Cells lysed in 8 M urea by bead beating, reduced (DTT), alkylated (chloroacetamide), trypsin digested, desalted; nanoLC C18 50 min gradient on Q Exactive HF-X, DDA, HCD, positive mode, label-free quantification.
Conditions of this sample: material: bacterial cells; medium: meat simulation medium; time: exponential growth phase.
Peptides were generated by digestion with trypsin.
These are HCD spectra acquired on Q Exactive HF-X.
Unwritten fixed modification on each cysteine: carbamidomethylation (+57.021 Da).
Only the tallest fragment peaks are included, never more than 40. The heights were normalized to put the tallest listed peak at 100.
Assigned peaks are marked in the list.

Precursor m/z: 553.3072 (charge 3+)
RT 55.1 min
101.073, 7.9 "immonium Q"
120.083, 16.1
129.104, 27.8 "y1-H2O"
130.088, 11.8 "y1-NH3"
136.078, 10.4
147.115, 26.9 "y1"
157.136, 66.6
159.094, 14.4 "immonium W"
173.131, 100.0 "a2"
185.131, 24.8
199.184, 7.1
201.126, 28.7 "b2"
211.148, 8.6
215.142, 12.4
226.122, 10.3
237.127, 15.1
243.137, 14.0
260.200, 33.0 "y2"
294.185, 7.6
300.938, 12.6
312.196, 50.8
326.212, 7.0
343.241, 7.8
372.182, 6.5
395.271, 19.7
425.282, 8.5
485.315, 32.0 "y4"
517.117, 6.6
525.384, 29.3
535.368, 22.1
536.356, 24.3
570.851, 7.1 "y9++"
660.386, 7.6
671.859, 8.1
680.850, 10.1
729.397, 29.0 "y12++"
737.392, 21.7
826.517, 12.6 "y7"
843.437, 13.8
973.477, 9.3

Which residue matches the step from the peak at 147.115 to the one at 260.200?
The residue mass of leucine or isoleucine (L/I) is 113.084, which matches the gap of 113.085.

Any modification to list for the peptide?
No, there is none to report.

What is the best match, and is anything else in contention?
TVDSDWKDILPQIK - 0.99